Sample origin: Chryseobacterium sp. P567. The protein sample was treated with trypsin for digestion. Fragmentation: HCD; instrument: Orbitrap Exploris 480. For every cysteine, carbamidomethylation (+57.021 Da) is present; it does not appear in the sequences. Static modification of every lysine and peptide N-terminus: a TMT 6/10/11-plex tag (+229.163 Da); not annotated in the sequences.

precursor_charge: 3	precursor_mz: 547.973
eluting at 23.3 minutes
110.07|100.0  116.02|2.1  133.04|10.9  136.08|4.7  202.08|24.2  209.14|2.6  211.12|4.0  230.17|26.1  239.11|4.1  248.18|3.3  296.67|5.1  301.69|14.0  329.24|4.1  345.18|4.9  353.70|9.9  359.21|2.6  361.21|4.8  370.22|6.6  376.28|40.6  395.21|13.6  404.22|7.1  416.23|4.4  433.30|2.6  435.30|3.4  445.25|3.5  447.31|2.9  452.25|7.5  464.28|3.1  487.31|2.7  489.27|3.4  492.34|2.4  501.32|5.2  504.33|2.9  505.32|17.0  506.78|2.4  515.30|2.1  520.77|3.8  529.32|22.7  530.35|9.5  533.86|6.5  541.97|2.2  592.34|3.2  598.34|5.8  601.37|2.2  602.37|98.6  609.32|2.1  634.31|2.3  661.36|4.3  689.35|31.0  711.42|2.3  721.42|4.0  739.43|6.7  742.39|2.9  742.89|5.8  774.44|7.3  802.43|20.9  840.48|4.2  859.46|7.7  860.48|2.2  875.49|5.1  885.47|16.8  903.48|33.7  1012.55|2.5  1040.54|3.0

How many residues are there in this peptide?
Its length is 10 residues.

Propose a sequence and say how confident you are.
EGICITHPEK
Estimated probability: 99%

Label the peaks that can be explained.
| m/z | ion |
|---|---|
| 110.07 | H immonium |
| 133.04 | C(cam) immonium |
| 211.12 | internal TH-CO |
| 230.17 | intact tag |
| 239.11 | internal TH |
| 301.69 | y3^2+ |
| 359.21 | b1 |
| 361.21 | y4-H2O^2+ |
| 370.22 | y4^2+ |
| 376.28 | y1 |
| 416.23 | b2 |
| 487.31 | y2-H2O |
| 501.32 | a3 |
| 505.32 | y2 |
| 520.77 | b7^2+ |
| 529.32 | b3 |
| 541.97 | parent-H2O^3+ |
| 602.37 | y3 |
| 661.36 | a4 |
| 689.35 | b4 |
| 721.42 | y4-H2O |
| 739.43 | y4 |
| 774.44 | a5 |
| 802.43 | b5 |
| 840.48 | y5 |
| 875.49 | a6 |
| 885.47 | b6-H2O |
| 903.48 | b6 |
| 1012.55 | a7 |
| 1040.54 | b7 |

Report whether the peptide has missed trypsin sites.
No missed cleavages.

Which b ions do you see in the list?
b1, b2, b3, b4, b5, b6 and b7.